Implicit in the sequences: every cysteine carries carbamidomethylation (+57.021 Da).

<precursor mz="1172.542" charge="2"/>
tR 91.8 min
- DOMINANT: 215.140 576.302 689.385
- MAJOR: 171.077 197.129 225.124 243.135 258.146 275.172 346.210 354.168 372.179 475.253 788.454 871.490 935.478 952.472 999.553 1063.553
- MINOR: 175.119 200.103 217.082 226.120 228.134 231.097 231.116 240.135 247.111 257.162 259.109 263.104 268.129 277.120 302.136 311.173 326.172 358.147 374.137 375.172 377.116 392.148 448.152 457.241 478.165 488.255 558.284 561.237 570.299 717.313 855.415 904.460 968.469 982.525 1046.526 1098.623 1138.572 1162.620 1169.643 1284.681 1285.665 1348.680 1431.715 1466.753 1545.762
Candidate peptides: {"ELEFDTNM(ox)DAVQM(ox)VITEAQK": "99%"}
PTMs: oxidation on M8 and oxidation on M13 | Molecular formula: C98H158N24O38S2 | Calculated mass: 2343.0610 Da | Matched intensity: 72% | Protein: Laminin subunit gamma-2 (LAMC2, Q13753) | Protein's organism: Homo sapiens | Order not fixed by the main ion series: E1-L2, F4-M8, D9-A10, Q12-M13, Q19-K20
Annotated peaks:
mz,ion
200.103,internal AQ
215.140,a2
217.082,internal DT
225.124,b2-H2O
228.134,internal VQ
231.097,internal TE
243.135,b2
247.111,internal M(ox)V
257.162,y2-H2O
258.146,y2-NH3
259.109,internal EF-H2O
263.104,internal FD
275.172,y2
277.120,internal EF
302.136,internal TEA
346.210,y3
354.168,b3-H2O
372.179,b3
374.137,internal EFD-H2O
375.172,internal VQM(ox)
377.116,internal NM(ox)D
392.148,internal EFD
448.152,internal NM(ox)DA
457.241,y4-H2O
475.253,y4
478.165,internal DTNM(ox)
488.255,internal QM(ox)VI
576.302,y5
689.385,y6
717.313,b6-H2O
788.454,y7
871.490,y8-CH4SO
999.553,y9-CH4SO
1046.526,y9-NH3
1063.553,y9
1098.623,y10-CH4SO
1162.620,y10
1284.681,y12-CH4SO
1348.680,y12
1431.715,y13-CH4SO
1545.762,y14-CH4SO

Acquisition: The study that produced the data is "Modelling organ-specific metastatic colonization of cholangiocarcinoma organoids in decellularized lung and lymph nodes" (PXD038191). In terms of species, the sample is from Homo sapiens. Decellularized scaffolds homogenized, reduced, alkylated, PNGase F and trypsin digested, C18 stage-tip desalted; nanoLC 90 min gradient, Orbitrap Fusion Lumos, HCD data-dependent acquisition, label-free. Recorded for this sample: material: decellularized lung tissue. Proteolysis: trypsin. Spectra from Orbitrap Fusion Lumos, fragmentation method HCD.